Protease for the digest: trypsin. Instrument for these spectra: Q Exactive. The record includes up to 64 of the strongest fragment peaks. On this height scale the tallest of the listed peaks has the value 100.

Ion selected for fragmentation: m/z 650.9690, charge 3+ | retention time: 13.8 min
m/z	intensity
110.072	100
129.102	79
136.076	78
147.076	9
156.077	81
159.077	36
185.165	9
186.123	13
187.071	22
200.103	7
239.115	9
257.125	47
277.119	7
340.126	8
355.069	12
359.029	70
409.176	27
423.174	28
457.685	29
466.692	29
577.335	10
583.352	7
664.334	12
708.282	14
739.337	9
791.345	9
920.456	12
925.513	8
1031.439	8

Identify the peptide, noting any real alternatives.
DAYKDDHSVGIENHITH
Confidence in the match: near certain, 99%

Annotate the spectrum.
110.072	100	immonium H
129.102	79	?
136.076	78	immonium Y
147.076	9	?
156.077	81	y1
159.077	36	a2
185.165	9	?
186.123	13	?
187.071	22	b2
200.103	7	?
239.115	9	y2-H2O
257.125	47	y2
277.119	7	?
340.126	8	int. DHS
355.069	12	?
359.029	70	?
409.176	27	?
423.174	28	b7++
457.685	29	b8-H2O++
466.692	29	b8++
577.335	10	?
583.352	7	?
664.334	12	?
708.282	14	b6
739.337	9	?
791.345	9	b14++
920.456	12	y8
925.513	8	?
1031.439	8	b9

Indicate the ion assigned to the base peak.
m/z: 110.072 | Ion: immonium H | Description: the immonium ion of histidine

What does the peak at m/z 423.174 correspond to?
m/z 423.174 is due to b7++, that is, the first 7 residues (DAYKDDH), charge 2+.

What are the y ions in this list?
y1, y2 and y8.

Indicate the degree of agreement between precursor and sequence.
Referenced to the computed m/z of 650.9695, the error is -0.8 ppm.